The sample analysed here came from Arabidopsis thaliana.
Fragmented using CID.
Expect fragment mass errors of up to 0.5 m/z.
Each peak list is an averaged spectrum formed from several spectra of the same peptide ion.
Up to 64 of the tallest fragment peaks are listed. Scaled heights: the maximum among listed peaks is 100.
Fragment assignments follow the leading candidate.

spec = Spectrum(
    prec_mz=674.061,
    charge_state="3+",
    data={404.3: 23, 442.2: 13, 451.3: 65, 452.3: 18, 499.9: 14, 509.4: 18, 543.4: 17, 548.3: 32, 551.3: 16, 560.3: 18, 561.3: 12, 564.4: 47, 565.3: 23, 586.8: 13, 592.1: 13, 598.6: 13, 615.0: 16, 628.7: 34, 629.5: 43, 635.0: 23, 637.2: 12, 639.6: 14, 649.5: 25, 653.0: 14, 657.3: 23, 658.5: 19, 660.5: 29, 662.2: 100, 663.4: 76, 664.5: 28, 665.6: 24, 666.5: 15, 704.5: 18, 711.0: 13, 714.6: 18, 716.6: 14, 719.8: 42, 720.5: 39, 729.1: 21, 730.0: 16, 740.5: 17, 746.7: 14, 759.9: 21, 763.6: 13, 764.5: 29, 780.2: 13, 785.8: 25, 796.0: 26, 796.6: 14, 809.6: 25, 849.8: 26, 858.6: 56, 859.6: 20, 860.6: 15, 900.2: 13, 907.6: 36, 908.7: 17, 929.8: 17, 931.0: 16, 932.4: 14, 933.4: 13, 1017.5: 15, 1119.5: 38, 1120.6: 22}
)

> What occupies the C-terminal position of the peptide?
Lysine, written K.

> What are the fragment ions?
451.3 y1
564.4 y2
764.5 y4
404.3 b1
551.3 b2
907.6 b5
1119.5 b7
560.3 b7 2+
628.7 b8 2+
729.1 b10 2+
452.3 y1 isotope
565.3 y2 isotope
908.7 b5 isotope
1120.6 b7 isotope

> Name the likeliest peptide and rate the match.
1) [iTRAQ8plex]-VFEINPDHSIIK[iTRAQ8plex]: confident, 98%

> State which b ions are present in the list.
b1, b2, b5, b7, b8 and b10.

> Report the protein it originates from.
Heat shock protein 90-6, mitochondrial (HSP90-6, F4JFN3), residues 697 to 708.

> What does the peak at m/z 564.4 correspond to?
m/z 564.4 corresponds to y2, i.e. the last 2 residues (IK), charge 1+.